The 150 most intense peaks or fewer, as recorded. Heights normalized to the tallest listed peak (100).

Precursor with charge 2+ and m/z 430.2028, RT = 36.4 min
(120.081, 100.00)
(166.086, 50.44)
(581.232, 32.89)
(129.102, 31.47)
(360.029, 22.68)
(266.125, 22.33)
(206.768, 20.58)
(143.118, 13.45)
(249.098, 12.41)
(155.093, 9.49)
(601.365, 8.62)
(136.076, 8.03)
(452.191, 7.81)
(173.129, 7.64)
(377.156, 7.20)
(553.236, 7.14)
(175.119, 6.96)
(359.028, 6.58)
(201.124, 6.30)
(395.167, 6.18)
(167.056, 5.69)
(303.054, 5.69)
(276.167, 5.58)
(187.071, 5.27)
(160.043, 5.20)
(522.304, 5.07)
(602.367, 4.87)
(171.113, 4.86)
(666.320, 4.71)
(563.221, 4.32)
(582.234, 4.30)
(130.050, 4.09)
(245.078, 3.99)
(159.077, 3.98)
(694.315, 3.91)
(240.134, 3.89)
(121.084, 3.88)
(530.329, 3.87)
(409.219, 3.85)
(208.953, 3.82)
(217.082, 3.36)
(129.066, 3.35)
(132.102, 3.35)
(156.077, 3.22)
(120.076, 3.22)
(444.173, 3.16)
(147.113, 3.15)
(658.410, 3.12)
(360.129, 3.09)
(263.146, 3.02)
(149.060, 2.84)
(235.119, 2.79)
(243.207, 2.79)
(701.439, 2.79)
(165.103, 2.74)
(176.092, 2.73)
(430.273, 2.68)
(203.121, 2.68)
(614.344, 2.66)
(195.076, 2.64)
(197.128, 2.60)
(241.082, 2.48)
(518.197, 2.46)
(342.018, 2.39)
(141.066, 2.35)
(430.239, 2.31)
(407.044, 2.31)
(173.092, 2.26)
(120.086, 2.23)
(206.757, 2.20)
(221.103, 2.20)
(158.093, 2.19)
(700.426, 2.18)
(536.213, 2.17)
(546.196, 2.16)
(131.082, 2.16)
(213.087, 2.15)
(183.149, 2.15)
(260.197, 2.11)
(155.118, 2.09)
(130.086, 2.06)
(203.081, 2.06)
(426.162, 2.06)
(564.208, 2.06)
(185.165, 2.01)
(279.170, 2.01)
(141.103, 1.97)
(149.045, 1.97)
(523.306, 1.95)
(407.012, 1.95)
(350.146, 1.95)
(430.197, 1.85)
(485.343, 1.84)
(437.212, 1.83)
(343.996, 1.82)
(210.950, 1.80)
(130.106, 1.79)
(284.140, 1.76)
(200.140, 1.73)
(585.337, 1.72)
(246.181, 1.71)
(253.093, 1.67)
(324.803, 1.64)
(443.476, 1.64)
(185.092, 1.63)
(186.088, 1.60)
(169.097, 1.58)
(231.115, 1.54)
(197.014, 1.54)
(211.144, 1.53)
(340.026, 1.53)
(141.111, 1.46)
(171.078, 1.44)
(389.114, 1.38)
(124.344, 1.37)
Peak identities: 166.086 (y1) | 279.170 (y2) | 266.125 (b2) | 395.167 (b3) | 452.191 (b4) | 581.232 (b5) | 694.315 (b6) | 249.098 (b2-NH3) | 377.156 (b3-H2O) | 563.221 (b5-H2O) | 564.208 (b5-NH3) | 553.236 (a5) | 666.320 (a6) | 159.077 (int(EG-CO)) | 187.071 (int(EG)) | 444.173 (int(QEGE)) | 120.081 (F immonium) | 121.084 (F immonium M+1) | 582.234 (b5 M+1)
Suggested sequence: HQEGEIF
Certainty: very likely
Formula: C38H54N10O13
Monoisotopic mass: 858.3872 Da
Mass error: +4.5 ppm
Bonds covered: 5 of 6
Measured neutral mass: 858.391 Da
Cleavage: one end was not made by the enzyme

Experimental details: Origin (species): Homo sapiens. Conditions of this sample: material: organoid conditioned medium; treatment: forskolin; dose: 10 µM; time: 24 h secretion after 5 days differentiation; extract: 10 kDa filtrate, endogenous peptides. Proteins were digested with trypsin. Acquisition details: instrument Q Exactive HF, fragmentation HCD.